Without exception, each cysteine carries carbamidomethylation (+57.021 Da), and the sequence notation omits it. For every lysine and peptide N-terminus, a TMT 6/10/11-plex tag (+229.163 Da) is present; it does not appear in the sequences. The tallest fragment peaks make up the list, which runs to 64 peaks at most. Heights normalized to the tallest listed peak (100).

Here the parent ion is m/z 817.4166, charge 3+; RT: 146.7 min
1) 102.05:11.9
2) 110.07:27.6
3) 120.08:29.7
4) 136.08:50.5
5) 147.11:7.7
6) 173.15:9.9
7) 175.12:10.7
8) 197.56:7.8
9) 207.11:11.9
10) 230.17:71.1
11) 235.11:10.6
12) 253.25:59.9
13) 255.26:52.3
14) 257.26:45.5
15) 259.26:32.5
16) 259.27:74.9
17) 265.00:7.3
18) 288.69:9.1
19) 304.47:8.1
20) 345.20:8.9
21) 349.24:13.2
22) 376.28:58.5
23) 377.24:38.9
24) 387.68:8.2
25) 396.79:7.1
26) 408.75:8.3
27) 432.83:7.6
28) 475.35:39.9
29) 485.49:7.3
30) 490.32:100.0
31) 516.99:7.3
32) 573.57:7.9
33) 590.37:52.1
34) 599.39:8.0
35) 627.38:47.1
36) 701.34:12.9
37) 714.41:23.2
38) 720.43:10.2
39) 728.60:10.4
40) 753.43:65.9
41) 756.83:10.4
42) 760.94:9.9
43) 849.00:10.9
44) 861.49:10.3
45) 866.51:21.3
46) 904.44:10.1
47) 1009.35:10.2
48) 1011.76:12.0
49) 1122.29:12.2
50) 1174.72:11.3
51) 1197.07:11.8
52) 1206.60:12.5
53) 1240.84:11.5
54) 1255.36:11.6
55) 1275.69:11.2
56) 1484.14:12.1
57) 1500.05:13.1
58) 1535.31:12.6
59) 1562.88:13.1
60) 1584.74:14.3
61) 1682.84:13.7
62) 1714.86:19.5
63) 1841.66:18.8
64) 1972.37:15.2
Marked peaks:
y1 +K 376.28
y2 +V 475.35
y3 +D 590.37
y4 +Y 753.43
y5 +I 866.51
b1 +F 377.24
b2 +L 490.32
b3 +H 627.38
b4 +S 714.41
a1 349.24
a3 599.39
SF-CO internal 207.11
SF internal 235.11
immonium E 102.05
immonium H 110.07
immonium F 120.08
immonium Y 136.08
cleaved tag 230.17
Rank 1: FLHSFEDNSDYIYDVK
Conf.: 0.99
Other contenders: n/a
Molecular formula: C108[13C]8H166N22[15N]2O34; Bonds covered: 9 of 15; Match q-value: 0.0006; Taxon: Mytilus galloprovincialis; Measured neutral mass: 2449.228 Da

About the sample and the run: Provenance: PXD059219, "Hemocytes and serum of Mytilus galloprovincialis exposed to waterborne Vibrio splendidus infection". Sample species: Mytilus galloprovincialis. enzyme=trypsin. The mass spectrometer used for acquisition was LTQ Orbitrap Elite.